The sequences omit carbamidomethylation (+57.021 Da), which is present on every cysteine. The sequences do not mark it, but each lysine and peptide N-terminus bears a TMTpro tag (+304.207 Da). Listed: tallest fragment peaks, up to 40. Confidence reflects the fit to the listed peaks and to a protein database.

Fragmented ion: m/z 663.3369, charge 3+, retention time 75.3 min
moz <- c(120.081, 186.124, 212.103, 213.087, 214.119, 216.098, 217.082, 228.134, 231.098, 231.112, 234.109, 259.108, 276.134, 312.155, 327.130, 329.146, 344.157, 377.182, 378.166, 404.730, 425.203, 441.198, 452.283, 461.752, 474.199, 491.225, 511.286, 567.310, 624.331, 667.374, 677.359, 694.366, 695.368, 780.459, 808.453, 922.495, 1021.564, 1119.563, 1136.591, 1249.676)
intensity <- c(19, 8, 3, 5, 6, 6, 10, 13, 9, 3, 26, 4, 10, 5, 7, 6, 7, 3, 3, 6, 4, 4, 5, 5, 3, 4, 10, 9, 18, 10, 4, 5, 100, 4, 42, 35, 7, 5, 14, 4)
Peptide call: FDGALNVDLTEFQTN
How sure: very strong, 99%
Next best: none
Mods: only the fixed ones; Calculated mass: 1986.9859 Da; Error: +1.5 ppm; Intensity explained: 87%; Backbone bonds with an ion: 10 of 14; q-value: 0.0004; Precursor neutral mass: 1986.989 Da; Specificity: one end was not made by the enzyme
Fragment assignments: 120.081 imm(F) | 186.124 int NV-CO | 213.087 int TE-H2O | 214.119 int NV | 216.098 y2-H2O | 217.082 y2-NH3 | 228.134 int LN | 231.098 int TE | 234.109 y2 | 276.134 int FQ | 329.146 int NVD | 344.157 y3-H2O | 377.182 int FQT | 378.166 int TEF | 452.283 b1 | 491.225 y4-H2O | 567.310 b2 | 624.331 b3 | 667.374 a4 | 677.359 b4-H2O | 695.368 b4 | 780.459 a5 | 808.453 b5 | 922.495 b6 | 1021.564 b7 | 1119.563 b8-NH3 | 1136.591 b8 | 1249.676 b9

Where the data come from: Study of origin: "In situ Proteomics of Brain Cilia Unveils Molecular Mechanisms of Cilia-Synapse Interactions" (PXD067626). The sample was sourced from Mus musculus. Digest: trypsin. The technique used to fragment the peptides was HCD.